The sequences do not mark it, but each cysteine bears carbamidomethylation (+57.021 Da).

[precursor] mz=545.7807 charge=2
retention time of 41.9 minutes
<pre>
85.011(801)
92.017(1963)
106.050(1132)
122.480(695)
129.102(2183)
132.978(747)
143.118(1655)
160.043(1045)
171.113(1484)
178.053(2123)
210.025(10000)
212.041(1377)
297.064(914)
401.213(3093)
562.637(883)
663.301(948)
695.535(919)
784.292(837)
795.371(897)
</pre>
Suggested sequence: AVEKFDPER
Chance of being right: 90%
Lower-ranked matches: none found
PTMs: none
Formula: C48H75N13O16
Calculated monoisotopic mass: 1089.5455 Da
Precursor error: +1.3 ppm
Cleavages seen: 3 of 8
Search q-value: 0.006
From protein: RNA polymerase sigma factor RpoS (rpoS, P13445)
Position in protein: 130-138
Organism: Escherichia coli
Ion assignments:
<pre>
85.011(801) <unknown>
92.017(1963) <unknown>
106.050(1132) <unknown>
122.480(695) <unknown>
129.102(2183) <unknown>
132.978(747) <unknown>
143.118(1655) <a2>
160.043(1045) <unknown>
171.113(1484) <b2>
178.053(2123) <unknown>
210.025(10000) <unknown>
212.041(1377) <unknown>
297.064(914) <unknown>
401.213(3093) <y3>
562.637(883) <unknown>
663.301(948) <y5>
695.535(919) <unknown>
784.292(837) <unknown>
795.371(897) <unknown>
</pre>

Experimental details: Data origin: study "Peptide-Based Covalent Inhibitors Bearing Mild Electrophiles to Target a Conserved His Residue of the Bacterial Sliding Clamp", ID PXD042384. Organism of origin: Escherichia coli. For digestion, trypsin was used. The mass spectrometer used for acquisition was Q Exactive.